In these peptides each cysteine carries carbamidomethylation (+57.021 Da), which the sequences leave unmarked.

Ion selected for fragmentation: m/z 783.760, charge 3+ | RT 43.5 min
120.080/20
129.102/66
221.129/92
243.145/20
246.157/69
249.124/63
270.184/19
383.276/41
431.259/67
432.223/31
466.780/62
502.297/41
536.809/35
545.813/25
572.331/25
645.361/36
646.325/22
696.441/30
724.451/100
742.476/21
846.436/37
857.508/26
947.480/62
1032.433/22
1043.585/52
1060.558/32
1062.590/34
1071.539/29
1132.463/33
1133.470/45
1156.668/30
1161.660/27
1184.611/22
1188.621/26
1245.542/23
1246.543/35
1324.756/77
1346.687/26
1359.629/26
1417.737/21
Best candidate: RLIPPFHAASAQLTSLVDADAR (99%)
PTMs: none | Formula: C104H169N31O31 | Calculated monoisotopic mass: 2348.2601 Da | Protein: Formimidoyltransferase-cyclodeaminase (Ftcd, Q91XD4) | Residues: 393-414 | Species: Mus musculus | Order not fixed by the main ion series: R1-I3, P4-F6, S15-L16, V17-D18, A19-D20, A21-R22
Peak annotations:
y2 246.157
y4 432.223
y6 646.325
y8 846.436
y9 947.480
y10 1060.558
y11 1188.621
y13 1346.687
y14 1417.737
b3 383.276
b6 724.451
b7++ 431.259
b8++ 466.780
b9++ 502.297
b10++ 545.813
b11 1161.660
b12++ 645.361
b10-H2O++ 536.809
b11-H2O++ 572.331
immonium F 120.080

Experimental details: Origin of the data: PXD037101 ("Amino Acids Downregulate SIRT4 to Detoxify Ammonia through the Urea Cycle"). Sample: Mus musculus. FASP digestion with trypsin, immunoaffinity enrichment of carbamyl-lysine peptides with a pan-anti-carbamyl lysine antibody, desalting; nanoLC C18 reversed-phase on an Orbitrap Fusion Lumos, data-dependent acquisition with HCD fragmentation. Sample conditions: material: liver; extract: carbamyl-lysine peptide immunoenrichment. Enzyme: trypsin. MS/MS on Orbitrap Fusion Lumos, fragmentation by HCD.